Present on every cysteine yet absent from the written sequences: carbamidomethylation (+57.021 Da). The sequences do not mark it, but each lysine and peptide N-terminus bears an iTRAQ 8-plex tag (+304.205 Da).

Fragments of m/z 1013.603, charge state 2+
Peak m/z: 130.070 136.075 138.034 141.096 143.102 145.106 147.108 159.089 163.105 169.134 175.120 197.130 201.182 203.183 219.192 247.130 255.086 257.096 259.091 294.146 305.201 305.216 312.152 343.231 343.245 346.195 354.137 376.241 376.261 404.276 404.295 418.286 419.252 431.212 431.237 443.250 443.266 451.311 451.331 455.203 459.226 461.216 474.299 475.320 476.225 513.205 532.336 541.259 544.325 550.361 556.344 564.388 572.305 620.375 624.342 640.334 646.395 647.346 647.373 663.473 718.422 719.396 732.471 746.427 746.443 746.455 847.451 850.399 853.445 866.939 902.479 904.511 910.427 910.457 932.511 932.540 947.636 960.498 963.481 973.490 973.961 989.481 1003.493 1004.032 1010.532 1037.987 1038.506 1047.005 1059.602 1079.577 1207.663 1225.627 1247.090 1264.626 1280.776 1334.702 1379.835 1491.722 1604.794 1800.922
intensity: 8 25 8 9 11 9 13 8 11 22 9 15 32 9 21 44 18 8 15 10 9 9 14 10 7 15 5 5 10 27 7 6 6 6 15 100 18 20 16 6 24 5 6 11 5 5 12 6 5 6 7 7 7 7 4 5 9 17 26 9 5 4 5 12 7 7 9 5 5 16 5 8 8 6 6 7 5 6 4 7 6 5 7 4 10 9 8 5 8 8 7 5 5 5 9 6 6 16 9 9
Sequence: VAGDVWFGAGVVLK, 90%
Molecular formula: C82[13C]14H152N22[15N]2O23
Theoretical neutral mass: 2025.1873 Da
Share of listed intensity explained: 15%
Backbone bonds with an ion: 10 of 13
Neutral mass: 2025.191 Da
Peak annotations: 404.276 (b1), 451.311 (y1), 475.320 (b2), 532.336 (b3), 647.373 (b4), 663.473 (y3), 746.427 (b5), 932.511 (b6), 947.636 (y7), 1079.577 (b7), 1207.663 (b9), 1280.776 (y9), 1379.835 (y10)

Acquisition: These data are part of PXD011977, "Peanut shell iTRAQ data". Organism: Arachis hypogaea. The sample: run type: fraction series; material: shell; extract: high-pH reversed-phase peptide fraction; itraq channels: mixed treatment conditions. Enzyme: trypsin. Spectrometer: TripleTOF 5600.